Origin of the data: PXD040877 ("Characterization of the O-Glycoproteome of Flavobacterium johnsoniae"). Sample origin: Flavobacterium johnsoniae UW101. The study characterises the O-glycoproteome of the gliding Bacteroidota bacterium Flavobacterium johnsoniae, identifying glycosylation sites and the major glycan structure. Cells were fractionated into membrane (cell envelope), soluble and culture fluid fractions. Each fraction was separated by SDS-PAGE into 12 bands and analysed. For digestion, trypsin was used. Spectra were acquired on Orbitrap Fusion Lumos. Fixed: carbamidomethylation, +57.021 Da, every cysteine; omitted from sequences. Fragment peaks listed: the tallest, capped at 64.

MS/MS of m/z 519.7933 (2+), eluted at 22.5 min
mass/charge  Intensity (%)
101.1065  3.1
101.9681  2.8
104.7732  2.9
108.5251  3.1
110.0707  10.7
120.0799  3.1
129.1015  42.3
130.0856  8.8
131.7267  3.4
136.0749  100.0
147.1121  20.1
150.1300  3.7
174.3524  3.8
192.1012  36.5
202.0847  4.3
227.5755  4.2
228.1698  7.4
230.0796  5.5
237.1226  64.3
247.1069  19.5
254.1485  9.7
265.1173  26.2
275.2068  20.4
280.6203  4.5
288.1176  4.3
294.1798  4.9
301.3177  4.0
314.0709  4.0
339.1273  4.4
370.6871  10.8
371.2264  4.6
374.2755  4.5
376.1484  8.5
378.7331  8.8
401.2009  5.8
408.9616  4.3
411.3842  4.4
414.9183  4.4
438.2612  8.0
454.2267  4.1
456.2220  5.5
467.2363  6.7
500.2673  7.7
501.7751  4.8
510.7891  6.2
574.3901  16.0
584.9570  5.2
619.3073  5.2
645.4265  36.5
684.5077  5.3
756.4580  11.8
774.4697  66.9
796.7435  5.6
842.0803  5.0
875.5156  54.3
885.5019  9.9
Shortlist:
#1 YTEASLVKK, 99%
Elemental formula: C47H79N11O15 | Calculated monoisotopic mass: 1037.5757 Da | Mass error: -3.5 ppm | Bond coverage: 7 of 8 | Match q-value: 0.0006 | Taxon: Flavobacterium johnsoniae
Labelled peaks:
K immonium: 101.11
y1-18: 129.10
y1-17: 130.09
Y immonium: 136.07
y1: 147.11
internal VK: 228.17
a2: 237.12
b2-18: 247.11
b2: 265.12
y2: 275.21
internal EAS: 288.12
internal ASLV: 371.23
y3: 374.28
b3-18: 376.15
y7-18^2: 378.73
internal EASL: 401.20
y8^2: 438.26
p-18^2: 510.79
y5: 574.39
y6: 645.43
y7-18: 756.46
y7: 774.47
y8: 875.52